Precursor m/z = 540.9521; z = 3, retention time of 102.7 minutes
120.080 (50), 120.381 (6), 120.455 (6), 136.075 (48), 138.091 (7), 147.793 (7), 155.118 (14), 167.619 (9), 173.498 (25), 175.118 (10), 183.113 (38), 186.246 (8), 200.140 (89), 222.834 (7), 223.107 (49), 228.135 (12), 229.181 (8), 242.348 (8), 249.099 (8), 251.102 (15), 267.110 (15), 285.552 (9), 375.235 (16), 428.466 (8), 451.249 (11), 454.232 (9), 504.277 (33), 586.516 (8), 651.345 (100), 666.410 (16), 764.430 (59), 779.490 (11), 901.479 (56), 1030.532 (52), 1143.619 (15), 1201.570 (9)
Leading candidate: NLSYIEHIFEISR (confidence 99%)
Chemical formula: C74H113N19O22
Cleavages seen: 9 of 12
From protein: Astrocytic phosphoprotein PEA-15 (PEA15, Q15121)
Organism: Homo sapiens
Neutral mass: 1619.834 Da
Order not shown by the fragments: N1-L2, S3-Y4, I11-S12
Interpreted peaks: 651.345 (y5), 200.140 (a2), 764.430 (y6), 901.479 (y7), 1030.532 (y8), 120.080 (immonium F), 223.107 (int. SY-CO), 136.075 (immonium Y), 504.277 (y4), 375.235 (y3), 267.110 (int. EH), 1143.619 (y9), 251.102 (int. SY), 228.135 (b2), 451.249 (y7++), 175.118 (y1), 249.099 (int. EH-H2O)

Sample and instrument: Taxon: Homo sapiens. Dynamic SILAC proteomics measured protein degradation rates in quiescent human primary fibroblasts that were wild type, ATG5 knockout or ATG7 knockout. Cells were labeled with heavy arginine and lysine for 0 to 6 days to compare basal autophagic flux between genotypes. Recorded for this sample: strain: HCA2-hTert; material: primary fibroblasts; genotype: ATG5 knockout; treatment: heavy SILAC labeling (13C6 Arg, 13C6 Lys); time: 2 days of labeling; medium: SILAC MEM with 15% dialyzed FBS; setting: confluent quiescent culture. Dissociation method: HCD.